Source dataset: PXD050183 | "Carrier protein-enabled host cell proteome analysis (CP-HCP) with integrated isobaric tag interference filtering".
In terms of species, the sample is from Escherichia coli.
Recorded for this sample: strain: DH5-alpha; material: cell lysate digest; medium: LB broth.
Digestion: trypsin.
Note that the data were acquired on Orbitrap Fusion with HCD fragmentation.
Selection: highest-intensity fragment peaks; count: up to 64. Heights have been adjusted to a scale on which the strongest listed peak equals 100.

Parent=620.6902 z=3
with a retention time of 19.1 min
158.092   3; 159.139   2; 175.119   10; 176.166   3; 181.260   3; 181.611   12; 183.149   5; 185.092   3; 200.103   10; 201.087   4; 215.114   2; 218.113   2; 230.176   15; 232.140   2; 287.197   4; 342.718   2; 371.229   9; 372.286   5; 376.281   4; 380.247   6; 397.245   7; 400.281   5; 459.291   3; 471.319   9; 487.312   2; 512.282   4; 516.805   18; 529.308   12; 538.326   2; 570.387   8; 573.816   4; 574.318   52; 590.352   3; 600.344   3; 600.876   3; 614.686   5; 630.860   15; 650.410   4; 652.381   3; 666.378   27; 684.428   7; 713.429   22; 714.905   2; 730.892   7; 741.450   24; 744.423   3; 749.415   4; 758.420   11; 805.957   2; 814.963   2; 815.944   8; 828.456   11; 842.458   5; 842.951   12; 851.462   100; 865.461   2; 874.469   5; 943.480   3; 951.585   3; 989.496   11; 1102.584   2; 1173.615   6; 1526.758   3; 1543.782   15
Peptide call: [+229.1629]-GIC[+57.0215]K[+229.1629]DDLAPSLGR
How sure: very strong
Other candidates: none found
Precursor mass error: +7.9 ppm
Intensity explained: 42%
Bonds covered: 11 of 12
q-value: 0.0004
Protein match: UDP-N-acetylmuramate--L-alanyl-gamma-D-glutamyl-meso-2,6-diaminoheptandioate ligase (mpl, P37773)
Residues: 368-380
Protein's organism: Escherichia coli
Precursor neutral mass: 1859.049 Da
Termini: one end was not made by the enzyme
Peak identities: 158.092 [y1-17], 175.119 [y1], 185.092 [int PS], 215.114 [y2-17], 232.140 [y2], 287.197 [b1], 372.286 [a2], 400.281 [b2], 459.291 [b4^2+], 512.282 [y5-17], 516.805 [b5^2+], 529.308 [y5], 574.318 [b6^2+], 600.344 [y6], 614.686 [prec-18^3+], 630.860 [b7^2+], 666.378 [b8^2+], 713.429 [y7], 714.905 [b9^2+], 730.892 [y11^2+], 749.415 [b10-18^2+], 758.420 [b10^2+], 805.957 [b11-18^2+], 814.963 [b11^2+], 828.456 [y8], 943.480 [y9]